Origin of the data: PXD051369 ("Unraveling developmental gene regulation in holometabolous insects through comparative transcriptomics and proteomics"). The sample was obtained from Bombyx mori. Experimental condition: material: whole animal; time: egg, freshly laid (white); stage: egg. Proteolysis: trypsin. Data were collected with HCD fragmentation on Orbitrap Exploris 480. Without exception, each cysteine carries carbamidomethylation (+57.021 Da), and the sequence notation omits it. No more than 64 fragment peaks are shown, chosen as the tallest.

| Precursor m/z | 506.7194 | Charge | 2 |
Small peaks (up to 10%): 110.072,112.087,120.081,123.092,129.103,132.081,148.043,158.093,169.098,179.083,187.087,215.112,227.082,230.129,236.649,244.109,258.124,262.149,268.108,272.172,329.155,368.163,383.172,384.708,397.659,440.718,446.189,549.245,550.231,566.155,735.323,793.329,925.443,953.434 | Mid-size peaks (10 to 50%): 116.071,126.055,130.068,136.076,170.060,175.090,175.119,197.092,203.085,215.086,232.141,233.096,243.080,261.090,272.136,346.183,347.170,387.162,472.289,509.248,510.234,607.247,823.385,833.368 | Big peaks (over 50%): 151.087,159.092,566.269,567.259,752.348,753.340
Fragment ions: immonium R-17 (112.087) | immonium Y (136.076) | y1-17 (158.093) | immonium W (159.092) | y1 (175.119) | b2-64 (197.092) | y2-17 (215.112) | int AW-28 (230.129) | y2 (232.141) | a2 (233.096) | b2-18 (243.080) | int WG (244.109) | int AW (258.124) | b2 (261.090) | y3-17 (329.155) | y3 (346.183) | y6-17^2 (368.163) | b3-64 (383.172) | y4 (509.248) | y5-17 (549.245) | y5 (566.269) | y6-17 (735.323) | y6 (752.348) | y7 (823.385)
ID: (+42.01)-M(+15.99)AWGYNGR
ID confidence: good
Also possible: none close
Mods: acetylation on the N-terminus and oxidation on M1
Chemical formula: C44H61N13O13S
Order taken from the database: none